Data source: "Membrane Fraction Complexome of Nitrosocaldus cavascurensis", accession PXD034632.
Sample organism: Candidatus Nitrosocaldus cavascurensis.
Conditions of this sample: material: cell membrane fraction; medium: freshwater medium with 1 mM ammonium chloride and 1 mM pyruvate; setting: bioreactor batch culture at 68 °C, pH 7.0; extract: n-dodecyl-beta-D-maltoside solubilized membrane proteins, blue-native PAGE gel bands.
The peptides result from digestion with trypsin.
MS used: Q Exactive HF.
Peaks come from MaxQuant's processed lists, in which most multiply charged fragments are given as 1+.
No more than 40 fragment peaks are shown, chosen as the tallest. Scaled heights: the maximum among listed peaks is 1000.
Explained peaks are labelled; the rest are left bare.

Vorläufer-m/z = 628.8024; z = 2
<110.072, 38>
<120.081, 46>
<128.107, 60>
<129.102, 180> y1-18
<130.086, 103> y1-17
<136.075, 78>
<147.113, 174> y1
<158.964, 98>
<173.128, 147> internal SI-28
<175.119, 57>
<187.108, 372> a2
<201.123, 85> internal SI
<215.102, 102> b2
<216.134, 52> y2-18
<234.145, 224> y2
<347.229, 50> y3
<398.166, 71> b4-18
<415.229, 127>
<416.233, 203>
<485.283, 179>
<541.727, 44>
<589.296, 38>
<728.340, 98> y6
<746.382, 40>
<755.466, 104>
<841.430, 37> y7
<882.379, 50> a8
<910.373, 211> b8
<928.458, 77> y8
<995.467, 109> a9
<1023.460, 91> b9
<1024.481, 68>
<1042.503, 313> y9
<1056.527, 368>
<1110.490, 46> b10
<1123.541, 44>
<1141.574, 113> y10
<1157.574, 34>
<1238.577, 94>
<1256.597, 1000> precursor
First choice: DVNSITEEISK with a sodium ion in place of a proton (+21.982 Da) (unlocalised)
Estimated probability: 90%
Also possible: none